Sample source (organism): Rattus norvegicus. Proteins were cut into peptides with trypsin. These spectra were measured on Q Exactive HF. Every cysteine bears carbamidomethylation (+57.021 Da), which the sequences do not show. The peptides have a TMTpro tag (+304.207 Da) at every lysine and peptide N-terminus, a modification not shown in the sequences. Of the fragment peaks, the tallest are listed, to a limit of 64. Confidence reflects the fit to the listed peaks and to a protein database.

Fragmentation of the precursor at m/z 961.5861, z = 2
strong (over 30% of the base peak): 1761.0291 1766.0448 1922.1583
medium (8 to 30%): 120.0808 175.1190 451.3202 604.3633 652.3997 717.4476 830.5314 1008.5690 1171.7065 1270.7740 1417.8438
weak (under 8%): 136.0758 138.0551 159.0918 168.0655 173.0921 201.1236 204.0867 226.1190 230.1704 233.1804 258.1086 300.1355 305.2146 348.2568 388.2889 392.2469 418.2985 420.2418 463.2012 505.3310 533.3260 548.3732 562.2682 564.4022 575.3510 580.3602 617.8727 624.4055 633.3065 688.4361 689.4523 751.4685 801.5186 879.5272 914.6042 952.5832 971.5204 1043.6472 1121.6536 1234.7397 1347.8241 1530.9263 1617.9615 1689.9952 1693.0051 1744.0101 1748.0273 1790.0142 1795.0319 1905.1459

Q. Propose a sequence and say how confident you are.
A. SLFVQELLLSTLVR, probability 0.99

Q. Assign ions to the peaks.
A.
- 175.1190: y1 +R
- 575.3510: y5
- 688.4361: y6 +L
- 801.5186: y7 +L
- 914.6042: y8 +L
- 1043.6472: y9 +E
- 1171.7065: y10 +Q
- 1270.7740: y11 +V
- 1417.8438: y12 +F
- 1530.9263: y13 +L
- 392.2469: b1 +S
- 505.3310: b2 +L
- 652.3997: b3 +F
- 751.4685: b4 +V
- 879.5272: b5 +Q
- 1008.5690: b6 +E
- 1121.6536: b7 +L
- 1234.7397: b8 +L
- 1347.8241: b9 +L
- 624.4055: a3
- 952.5832: parent-H2O++
- 1922.1583: parent
- 120.0808: immonium F
- 305.2146: cleaved tag